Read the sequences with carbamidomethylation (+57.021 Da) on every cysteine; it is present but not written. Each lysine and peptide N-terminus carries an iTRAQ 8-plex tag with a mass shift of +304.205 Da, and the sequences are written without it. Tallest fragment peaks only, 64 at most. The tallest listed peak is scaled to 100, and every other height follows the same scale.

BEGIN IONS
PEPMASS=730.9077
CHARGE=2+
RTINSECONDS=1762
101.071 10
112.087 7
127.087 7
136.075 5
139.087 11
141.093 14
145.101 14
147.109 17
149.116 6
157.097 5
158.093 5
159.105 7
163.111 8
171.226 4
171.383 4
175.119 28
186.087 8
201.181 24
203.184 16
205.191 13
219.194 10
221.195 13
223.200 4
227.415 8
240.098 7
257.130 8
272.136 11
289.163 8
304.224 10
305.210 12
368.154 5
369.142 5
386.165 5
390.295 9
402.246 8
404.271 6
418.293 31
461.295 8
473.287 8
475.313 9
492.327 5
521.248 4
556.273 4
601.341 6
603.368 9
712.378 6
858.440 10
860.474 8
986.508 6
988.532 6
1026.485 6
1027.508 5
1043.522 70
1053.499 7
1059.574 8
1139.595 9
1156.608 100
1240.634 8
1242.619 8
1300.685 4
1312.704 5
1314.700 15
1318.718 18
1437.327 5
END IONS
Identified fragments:
175.119	y1+ +R
289.163	y2+ +N
402.246	y3+ +L
473.287	y4+ +A
601.341	y5+ +Q
858.440	y7+ +EQ
986.508	y8+ +Q
1043.522	y9+ +G
418.293	b1+ +L
475.313	b2+ +G
603.368	b3+ +Q
860.474	b5+ +EQ
988.532	b6+ +Q
1059.574	b7+ +A
158.093	y1-NH3+
272.136	y2-NH3+
712.378	y6-NH3+
1026.485	y9-NH3+
390.295	a1+
368.154	int QEQ-H2O
386.165	int QEQ
101.071	immonium Q
112.087	immonium R-NH3
305.210	intact tag
Possible sequences:
1. LGQEQQALNR (prob. 0.99)
Calculated mass: 1459.8050 Da; Explained intensity: 40%; Bond coverage: 8 of 9

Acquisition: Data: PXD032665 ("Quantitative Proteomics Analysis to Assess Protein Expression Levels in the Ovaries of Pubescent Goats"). organism=Capra hircus. Sample conditions: strain: Anhui white goat; material: ovary; itraq mix: prepubertal and pubertal ovaries. Digestion of the proteins employed trypsin. The instrument was Q Exactive HF.